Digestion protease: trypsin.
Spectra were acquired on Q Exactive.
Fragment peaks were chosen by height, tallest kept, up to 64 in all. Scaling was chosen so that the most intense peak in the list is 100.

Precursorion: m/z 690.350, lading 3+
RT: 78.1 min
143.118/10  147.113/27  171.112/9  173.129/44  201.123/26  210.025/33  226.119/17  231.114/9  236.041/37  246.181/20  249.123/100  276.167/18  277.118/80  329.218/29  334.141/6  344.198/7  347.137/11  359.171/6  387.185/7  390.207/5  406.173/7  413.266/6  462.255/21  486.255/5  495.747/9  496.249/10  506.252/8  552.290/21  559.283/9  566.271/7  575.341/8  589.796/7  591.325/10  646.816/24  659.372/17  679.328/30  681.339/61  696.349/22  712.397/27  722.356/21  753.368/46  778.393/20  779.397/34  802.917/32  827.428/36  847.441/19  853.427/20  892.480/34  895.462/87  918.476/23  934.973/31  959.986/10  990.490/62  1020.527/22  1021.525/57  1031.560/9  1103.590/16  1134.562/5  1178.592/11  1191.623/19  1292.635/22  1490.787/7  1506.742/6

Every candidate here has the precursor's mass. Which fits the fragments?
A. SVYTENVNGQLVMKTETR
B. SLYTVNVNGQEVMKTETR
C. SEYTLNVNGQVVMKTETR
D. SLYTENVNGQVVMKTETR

(B)

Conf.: 0.99
What each peak is:
173.129,a2
201.123,b2
276.167,y2
506.252,y4
552.290,y9-H2O++
589.796,y10++
646.816,y11++
696.349,y12++
753.368,y13++
802.917,y14++
847.441,y7-NH3
853.427,y15++
934.973,y16++
1178.592,y10
1292.635,y11
Probable second peptide in the scan: VSGIEIVTSASGEK/2 at m/z 688.87, with y1 147.113, b5 486.255, y7 679.328, y8 778.393, y10 1020.527